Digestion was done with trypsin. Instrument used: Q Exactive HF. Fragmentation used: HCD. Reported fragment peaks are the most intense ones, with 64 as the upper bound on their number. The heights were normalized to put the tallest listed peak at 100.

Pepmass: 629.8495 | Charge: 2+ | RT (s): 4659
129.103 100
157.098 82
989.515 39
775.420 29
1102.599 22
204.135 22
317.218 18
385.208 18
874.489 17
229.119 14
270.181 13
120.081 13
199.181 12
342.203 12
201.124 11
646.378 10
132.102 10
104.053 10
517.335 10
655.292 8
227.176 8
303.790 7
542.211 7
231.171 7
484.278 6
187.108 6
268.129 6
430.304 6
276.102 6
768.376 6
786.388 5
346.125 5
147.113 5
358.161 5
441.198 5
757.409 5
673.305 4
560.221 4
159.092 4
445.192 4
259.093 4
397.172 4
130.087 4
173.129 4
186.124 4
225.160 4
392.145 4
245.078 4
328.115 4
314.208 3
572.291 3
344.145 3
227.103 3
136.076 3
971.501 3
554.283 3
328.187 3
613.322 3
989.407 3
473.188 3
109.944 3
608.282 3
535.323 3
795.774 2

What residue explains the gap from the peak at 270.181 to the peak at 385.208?
The gap comes to 115.027. The residue that fits is aspartate (D), residue mass 115.027.

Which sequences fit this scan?
[+43.0058]-ILDVEESLLGK
Certainty: very likely, 85%
Also possible: none in contention

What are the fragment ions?
129.103 = a1, 157.098 = b1, 989.515 = y9, 775.420 = y7, 1102.599 = y10, 204.135 = y2, 317.218 = y3, 385.208 = b3, 874.489 = y8, 229.119 = internal-LD, 270.181 = b2, 199.181 = internal-LL-28, 201.124 = internal-SL, 646.378 = y6, 517.335 = y5, 227.176 = internal-LL, 484.278 = b4, 187.108 = y2-17, 430.304 = y4, 346.125 = internal-EES, 147.113 = y1, 358.161 = internal-VEE, 757.409 = y7-18, 445.192 = internal-VEES, 259.093 = internal-EE, 130.087 = y1-17, 173.129 = internal-SL-28, 186.124 = y2-18, 328.115 = internal-EES-18, 314.208 = internal-SLL, 344.145 = internal-DVE, 971.501 = y9-18, 328.187 = internal-LDV, 613.322 = b5, 473.188 = internal-DVEE

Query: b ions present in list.
b1, b2, b3, b4 and b5.